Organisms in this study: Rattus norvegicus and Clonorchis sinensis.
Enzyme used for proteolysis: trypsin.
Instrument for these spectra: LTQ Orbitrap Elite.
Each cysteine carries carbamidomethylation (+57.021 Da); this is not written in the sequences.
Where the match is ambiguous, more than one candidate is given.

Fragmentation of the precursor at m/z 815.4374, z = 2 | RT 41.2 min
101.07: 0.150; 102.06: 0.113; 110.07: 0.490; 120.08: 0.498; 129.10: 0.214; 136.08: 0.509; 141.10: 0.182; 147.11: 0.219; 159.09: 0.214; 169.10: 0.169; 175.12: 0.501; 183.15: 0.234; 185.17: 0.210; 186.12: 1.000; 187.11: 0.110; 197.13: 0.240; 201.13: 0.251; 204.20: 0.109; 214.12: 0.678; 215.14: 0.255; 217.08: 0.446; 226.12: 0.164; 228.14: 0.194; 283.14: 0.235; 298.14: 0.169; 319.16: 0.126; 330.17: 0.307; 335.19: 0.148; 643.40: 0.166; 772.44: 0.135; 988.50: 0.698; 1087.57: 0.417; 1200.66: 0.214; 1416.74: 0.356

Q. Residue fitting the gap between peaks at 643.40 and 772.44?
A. Difference 129.04, in line with glutamate (E) (residue mass 129.04).

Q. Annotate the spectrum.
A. 175.12 y_1 | 643.40 y_5 | 772.44 y_6 | 988.50 y_8 | 1087.57 y_9 | 1200.66 y_10 | 1416.74 y_12 | 214.12 b_2 | 283.14 b_3-H2O | 186.12 a_2 | 169.10 VS-H2O internal | 187.11 VS internal | 217.08 SE internal | 228.14 NL internal | 101.07 imm(Q) | 102.06 imm(E)

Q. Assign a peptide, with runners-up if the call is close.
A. NVSELVSEELQNLR, probability 99%

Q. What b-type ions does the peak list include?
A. b2.

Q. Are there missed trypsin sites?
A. Zero missed sites.

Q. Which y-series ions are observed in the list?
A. y1, y5, y6, y8, y9, y10 and y12.